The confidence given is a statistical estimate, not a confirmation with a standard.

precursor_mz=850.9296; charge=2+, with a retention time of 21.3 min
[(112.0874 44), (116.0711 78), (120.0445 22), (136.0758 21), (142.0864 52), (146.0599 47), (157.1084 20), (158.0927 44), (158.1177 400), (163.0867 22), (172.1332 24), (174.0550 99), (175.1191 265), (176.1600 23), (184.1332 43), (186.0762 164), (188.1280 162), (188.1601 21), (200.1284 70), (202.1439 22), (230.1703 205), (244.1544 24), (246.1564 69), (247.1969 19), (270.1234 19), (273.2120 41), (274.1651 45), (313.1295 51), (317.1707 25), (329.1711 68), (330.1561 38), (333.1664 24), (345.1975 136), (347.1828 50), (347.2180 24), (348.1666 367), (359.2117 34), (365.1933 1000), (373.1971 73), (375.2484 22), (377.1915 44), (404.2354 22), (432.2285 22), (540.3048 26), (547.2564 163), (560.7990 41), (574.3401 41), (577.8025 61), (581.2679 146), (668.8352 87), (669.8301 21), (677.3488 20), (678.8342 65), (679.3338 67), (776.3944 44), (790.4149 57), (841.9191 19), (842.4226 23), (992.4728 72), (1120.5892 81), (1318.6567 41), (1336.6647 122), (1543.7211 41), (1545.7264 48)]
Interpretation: [TMT6plex]-DSDK[TMT6plex]TDTDW[Trp->Kynurenin]R (0.90)
Modified residues: a TMT 6/10/11-plex tag on the N-terminus, a TMT 6/10/11-plex tag on K4 and oxidation to kynurenine on W9; Elemental formula: C65[13C]8H115N17[15N]2O27; Matched intensity: 59%; Taxon: Mus musculus; Measured neutral mass: 1699.845 Da; Order not shown by the fragments: K4-D6, T7-D8
What each peak is: Imm-R-NH3 (112.0874); y1-H2O (157.1084); y1-NH3 (158.0927); y1 (175.1191); tag ion (230.1703); b1 (345.1975); y2-H2O (347.1828); y2-NH3 (348.1666); y2 (365.1933); a2 (404.2354); b2 (432.2285); b3 (547.2564); b6++ (560.7990); DK[TMT6plex]T internal (574.3401); y7++ (577.8025); y4 (581.2679); b8++ (668.8352); y9-H2O++ (669.8301); y9++ (678.8342); y9++ iso1 (679.3338); parent-H2O++ (841.9191); parent-NH3++ (842.4226); b6 (1120.5892); b8-H2O (1318.6567); b8 (1336.6647)

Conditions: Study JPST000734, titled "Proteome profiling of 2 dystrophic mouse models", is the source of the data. Sample from Mus musculus. Recorded for this sample: strain: C57BL/6 background; material: tibialis anterior muscle; health: mixed: healthy and Duchenne muscular dystrophy models; time: 80 weeks of age; multiplexed genotypes: wild type, mdx, mdx52 (3 mice each); fraction: IEF fraction 20. The peptides result from digestion with trypsin. Peptides were fragmented with HCD and the spectra were recorded on Q Exactive.